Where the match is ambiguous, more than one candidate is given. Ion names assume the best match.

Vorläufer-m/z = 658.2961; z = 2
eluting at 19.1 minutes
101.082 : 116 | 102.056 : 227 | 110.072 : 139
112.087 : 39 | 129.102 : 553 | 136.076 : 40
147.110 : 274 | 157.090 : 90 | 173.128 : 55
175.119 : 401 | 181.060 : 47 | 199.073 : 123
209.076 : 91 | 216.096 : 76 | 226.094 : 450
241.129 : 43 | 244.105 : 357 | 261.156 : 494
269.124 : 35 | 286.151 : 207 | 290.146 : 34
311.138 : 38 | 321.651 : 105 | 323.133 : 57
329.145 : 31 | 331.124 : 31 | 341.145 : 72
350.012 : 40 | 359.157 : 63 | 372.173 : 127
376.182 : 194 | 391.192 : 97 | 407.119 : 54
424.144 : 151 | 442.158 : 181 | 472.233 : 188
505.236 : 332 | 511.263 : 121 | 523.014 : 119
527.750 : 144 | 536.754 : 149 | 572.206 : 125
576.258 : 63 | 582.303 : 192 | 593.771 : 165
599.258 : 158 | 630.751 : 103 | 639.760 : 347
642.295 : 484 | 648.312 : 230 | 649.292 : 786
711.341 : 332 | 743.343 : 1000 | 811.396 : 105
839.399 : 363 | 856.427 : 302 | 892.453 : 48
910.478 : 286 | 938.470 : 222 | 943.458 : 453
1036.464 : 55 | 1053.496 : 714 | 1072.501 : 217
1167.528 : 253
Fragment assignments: 743.34 [y6] | 649.29 [p-H2O^2] | 642.30 [y5] | 943.46 [y8] | 175.12 [y1] | 839.40 [y7-NH3] | 505.24 [y4] | 856.43 [y7] | 102.06 [a1] | 1072.50 [y9] | 472.23 [y8^2] | 442.16 [b4-H2O] | 593.77 [y10^2] | 536.75 [y9^2] | 527.75 [y9-H2O^2] | 110.07 [imm. H] | 372.17 [y6^2] | 321.65 [y5^2] | 391.19 [y3] | 216.10 [a2] | 112.09 [imm. R-NH3] | 290.15 [y2] | 331.12 [internal-NES]
Likeliest peptide: ENESITHNTDR
Reliability: 99%
Close rivals: -
Modifications: none
Theoretical neutral mass: 1314.5800 Da
Error: -1.8 ppm
Matched intensity: 46%
Bond coverage: 10 of 10
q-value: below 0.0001
Organism: Gallus gallus
Precursor neutral mass: 1314.578 Da
Residues whose order the peaks leave open: none

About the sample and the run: Species: Gallus gallus. Sample details: strain: specific-pathogen-free White Leghorn; material: spleen; time: 4 days post-infection. Digestion was done with trypsin. Measured on Q Exactive.